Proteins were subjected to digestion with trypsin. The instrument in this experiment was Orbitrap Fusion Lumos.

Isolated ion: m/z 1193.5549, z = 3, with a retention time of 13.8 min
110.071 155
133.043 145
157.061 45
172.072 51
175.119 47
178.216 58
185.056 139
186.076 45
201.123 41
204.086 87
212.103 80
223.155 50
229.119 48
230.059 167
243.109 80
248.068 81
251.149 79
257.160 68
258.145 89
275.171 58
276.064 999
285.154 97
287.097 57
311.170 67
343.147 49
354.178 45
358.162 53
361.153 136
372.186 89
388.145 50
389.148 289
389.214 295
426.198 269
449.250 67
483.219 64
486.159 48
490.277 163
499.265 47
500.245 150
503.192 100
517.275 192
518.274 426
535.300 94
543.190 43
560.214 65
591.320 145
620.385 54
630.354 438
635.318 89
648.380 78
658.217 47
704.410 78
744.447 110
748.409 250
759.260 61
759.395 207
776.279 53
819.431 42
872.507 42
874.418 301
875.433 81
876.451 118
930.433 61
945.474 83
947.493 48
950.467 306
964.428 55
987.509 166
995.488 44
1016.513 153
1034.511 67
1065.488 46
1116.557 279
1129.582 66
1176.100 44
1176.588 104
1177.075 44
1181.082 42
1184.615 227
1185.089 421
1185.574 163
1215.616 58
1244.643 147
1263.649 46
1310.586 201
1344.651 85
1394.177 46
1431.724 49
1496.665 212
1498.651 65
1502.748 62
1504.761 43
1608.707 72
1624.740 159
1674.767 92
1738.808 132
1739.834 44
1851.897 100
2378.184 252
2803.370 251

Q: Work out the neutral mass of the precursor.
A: The m/z less the proton mass (1.00728), all multiplied by 3, is 3577.643 Da.

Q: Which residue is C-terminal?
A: That is lysine (K).

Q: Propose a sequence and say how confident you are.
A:
1) C[Carbamidomethyl]DINGDTPNVDPLTHAALGDASEVEIDELQNQK - very high, 99%

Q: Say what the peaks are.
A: 275.171 (y2), 389.214 (y3), 517.275 (y4), 630.354 (y5), 759.395 (y6), 874.418 (y7), 987.509 (y8), 1116.557 (y9), 1215.616 (y10), 1344.651 (y11), 1502.748 (y13), 1674.767 (y15), 2378.184 (y22), 2803.370 (y26), 276.064 (b2), 389.148 (b3), 503.192 (b4), 560.214 (b5), 776.279 (b7), 257.160 (y2-H2O), 258.145 (y2-NH3), 372.186 (y3-NH3), 499.265 (y4-H2O), 500.245 (y4-NH3), 1181.082 (y22-NH3^2+), 486.159 (b4-NH3), 543.190 (b5-NH3), 658.217 (b6-NH3), 759.260 (b7-NH3), 1065.488 (b21-H2O^2+), 133.043 (a1), 248.068 (a2), 361.153 (a3), 172.072 (NG internal), 201.123 (DI-CO internal), 212.103 (PN internal), 229.119 (DI internal), 243.109 (QN internal), 285.154 (ING internal), 287.097 (NGD internal), 311.170 (PNV internal), 358.162 (EVE internal), 388.145 (NGDT internal), 426.198 (PNVD internal), 449.250 (PLTH internal), 591.320 (PLTHAA internal), 110.071 (imm. H)

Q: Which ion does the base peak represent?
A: The signal at m/z 276.064 corresponds to b2, namely the first 2 residues (CD), charge 1+.

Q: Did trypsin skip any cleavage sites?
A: No site was missed.

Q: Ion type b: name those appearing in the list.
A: b2, b3, b4, b5 and b7.

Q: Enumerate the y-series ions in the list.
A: y2, y3, y4, y5, y6, y7, y8, y9, y10, y11, y13, y15, y22 and y26.